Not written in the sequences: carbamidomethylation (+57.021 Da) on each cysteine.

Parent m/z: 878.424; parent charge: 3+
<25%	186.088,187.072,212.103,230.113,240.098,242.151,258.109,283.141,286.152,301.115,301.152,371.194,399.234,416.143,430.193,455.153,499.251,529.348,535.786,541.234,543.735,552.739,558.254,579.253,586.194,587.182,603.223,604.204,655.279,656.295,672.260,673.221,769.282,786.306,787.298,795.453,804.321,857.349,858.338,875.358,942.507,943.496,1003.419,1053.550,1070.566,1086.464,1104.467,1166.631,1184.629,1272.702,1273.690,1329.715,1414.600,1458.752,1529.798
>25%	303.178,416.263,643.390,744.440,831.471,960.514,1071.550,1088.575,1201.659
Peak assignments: 303.178 y2 +QR, 416.263 y3 +L, 529.348 y4 +I, 643.390 y5 +N, 744.440 y6 +T, 831.471 y7 +S, 960.514 y8 +E, 1088.575 y9 +Q, 1201.659 y10 +L, 1272.702 y11 +A, 1329.715 y12 +G, 1458.752 y13 +E, 1529.798 y14 +A, 187.072 b2 +N[Deamidated]A, 301.115 b3 +N, 416.143 b4 +D, 604.204 b6 +GM, 804.321 b8 +SL, 875.358 b9 +A, 1003.419 b10 +Q, 1104.467 b11 +T, 286.152 y2-NH3, 399.234 y3-NH3, 942.507 y8-H2O, 943.496 y8-NH3, 1070.566 y9-H2O, 1071.550 y9-NH3, 535.786 y9-H2O++, 1184.629 y10-NH3, 455.153 b5-H2O, 586.194 b6-H2O, 587.182 b6-NH3, 673.221 b7-H2O, 786.306 b8-H2O, 787.298 b8-NH3, 857.349 b9-H2O, 858.338 b9-NH3, 1086.464 b11-H2O, 1414.600 b15-H2O, 186.088 internal-AN, 212.103 internal-QT-H2O, 230.113 internal-QT, 240.098 internal-QE-H2O, 242.151 internal-LQ, 258.109 internal-QE, 283.141 internal-AQT-H2O, 301.152 internal-AQT, 371.194 internal-LQE, 430.193 internal-QTAE
ID: N[Deamidated]ANDGMSLAQTAEGALQESTNILQR
ID confidence: 65%
Other contenders: NAN[Deamidated]DGMSLAQTAEGALQESTNILQR (30%)
Source protein: Flagellin (fliC, Q884Y7)
Position in protein: 67-91
Measured neutral mass: 2632.250 Da

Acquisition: The sample: organism: Arabidopsis thaliana; strain: Columbia; material: submerged culture medium; genotype: wild type; medium: B5 liquid medium with 1% sucrose; extract: Lys-C/trypsin digest. The proteins were cleaved with trypsin. Run on Q Exactive, fragmented with HCD.